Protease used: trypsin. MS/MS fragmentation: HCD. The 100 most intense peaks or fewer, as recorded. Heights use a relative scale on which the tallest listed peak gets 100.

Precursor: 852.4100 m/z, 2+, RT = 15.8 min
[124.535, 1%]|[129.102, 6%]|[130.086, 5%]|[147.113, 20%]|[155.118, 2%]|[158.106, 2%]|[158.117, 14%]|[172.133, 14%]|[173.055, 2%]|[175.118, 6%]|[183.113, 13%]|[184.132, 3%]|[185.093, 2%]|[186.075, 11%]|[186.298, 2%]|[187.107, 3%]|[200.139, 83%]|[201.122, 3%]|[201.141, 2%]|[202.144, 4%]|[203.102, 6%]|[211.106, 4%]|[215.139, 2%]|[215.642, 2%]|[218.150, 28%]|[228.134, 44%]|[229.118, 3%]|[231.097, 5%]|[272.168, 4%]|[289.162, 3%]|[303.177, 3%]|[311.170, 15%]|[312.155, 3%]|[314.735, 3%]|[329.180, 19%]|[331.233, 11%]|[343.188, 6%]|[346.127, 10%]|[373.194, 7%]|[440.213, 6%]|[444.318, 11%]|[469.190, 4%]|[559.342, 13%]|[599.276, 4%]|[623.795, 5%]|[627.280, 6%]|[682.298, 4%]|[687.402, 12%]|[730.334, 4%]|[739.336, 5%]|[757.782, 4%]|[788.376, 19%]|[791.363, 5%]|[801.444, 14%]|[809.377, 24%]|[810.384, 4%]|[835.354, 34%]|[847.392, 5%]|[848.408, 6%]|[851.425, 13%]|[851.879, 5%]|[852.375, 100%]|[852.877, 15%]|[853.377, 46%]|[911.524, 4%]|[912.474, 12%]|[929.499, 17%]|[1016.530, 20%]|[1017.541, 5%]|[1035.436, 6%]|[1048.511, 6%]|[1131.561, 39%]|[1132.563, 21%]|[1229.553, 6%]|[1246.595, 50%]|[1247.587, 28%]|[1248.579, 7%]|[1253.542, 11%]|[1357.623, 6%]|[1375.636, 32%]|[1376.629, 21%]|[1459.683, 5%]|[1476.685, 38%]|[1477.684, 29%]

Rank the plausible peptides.
1) NLTEDN[Deamidated]SQNQDLIAK, 0.99

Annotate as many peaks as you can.
y(1)-H2O 129.102; y(1)-NH3 130.086; y(1) 147.113; a(2) 200.139; y(2)-NH3 201.122; a(2) isotope 201.141; internal TE-CO 203.102; b(2)-NH3 211.106; internal LT 215.139; y(2) 218.150; b(2) 228.134; internal DL 229.118; internal TE 231.097; b(3)-H2O 311.170; b(3)-NH3 312.155; b(3) 329.180; y(3) 331.233; internal TED 346.127; b(4)-H2O 440.213; y(4) 444.318; y(5) 559.342; y(11)^2+ 623.795; y(6) 687.402; y(13)-NH3^2+ 730.334; y(7) 801.444; y(8)-NH3 912.474; y(8) 929.499; y(9) 1016.530; y(9) isotope 1017.541; y(10) 1131.561; y(10) isotope 1132.563; y(11)-NH3 1229.553; y(11) 1246.595; y(11) isotope 1247.587; y(12)-H2O 1357.623; y(12) 1375.636; y(12) isotope 1376.629; y(13) 1476.685; y(13) isotope 1477.684

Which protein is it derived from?
Ataxin-10 (ATXN10, Q9UBB4), residues 424 to 438.

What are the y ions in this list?
y1, y2, y3, y4, y5, y6, y7, y8, y9, y10, y11, y12 and y13.